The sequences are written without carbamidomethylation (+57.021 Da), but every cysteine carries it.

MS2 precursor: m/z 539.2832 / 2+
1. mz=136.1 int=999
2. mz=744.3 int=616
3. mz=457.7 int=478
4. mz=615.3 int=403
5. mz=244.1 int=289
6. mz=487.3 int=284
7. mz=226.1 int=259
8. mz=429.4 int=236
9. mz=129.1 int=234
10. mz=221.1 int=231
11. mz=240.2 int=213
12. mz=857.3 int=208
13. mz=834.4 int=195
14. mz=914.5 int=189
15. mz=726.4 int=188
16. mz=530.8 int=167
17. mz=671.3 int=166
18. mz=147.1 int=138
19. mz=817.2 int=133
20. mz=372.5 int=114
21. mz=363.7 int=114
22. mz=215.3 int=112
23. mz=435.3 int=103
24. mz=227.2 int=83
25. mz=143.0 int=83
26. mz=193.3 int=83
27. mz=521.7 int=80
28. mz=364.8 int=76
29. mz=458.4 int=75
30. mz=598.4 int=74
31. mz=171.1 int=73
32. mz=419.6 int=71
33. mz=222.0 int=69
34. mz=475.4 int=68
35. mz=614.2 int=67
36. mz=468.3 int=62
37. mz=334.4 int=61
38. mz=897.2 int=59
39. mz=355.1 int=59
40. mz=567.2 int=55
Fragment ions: y1 +K = 147.1 | y2 +P = 244.1 | y4 +EN = 487.3 | y5 +K = 615.3 | y6 +E = 744.3 | y7 2+ +L = 429.4 | y8 +G = 914.5 | y8 2+ = 457.7 | b2 +YG = 221.1 | b7 = 834.4 | y1-H2O = 129.1 | y2-H2O = 226.1 | y5-NH3 = 598.4 | y6-H2O = 726.4 | y6-H2O 2+ = 363.7
Match: YGLEKENPK
ID confidence: 0.99
Formula: C48H76N12O16 | Calculated monoisotopic mass: 1076.5502 Da | Mass error: +1.5 ppm | Share of listed intensity explained: 54% | Bonds covered: 7 of 8 | Neutral mass: 1076.552 Da

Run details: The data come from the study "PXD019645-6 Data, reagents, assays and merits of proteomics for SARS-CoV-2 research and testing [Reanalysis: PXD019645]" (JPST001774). Protease: trypsin. Spectra from Orbitrap Fusion Lumos. Fragments were measured at unit resolution, so match them within 0.5 m/z.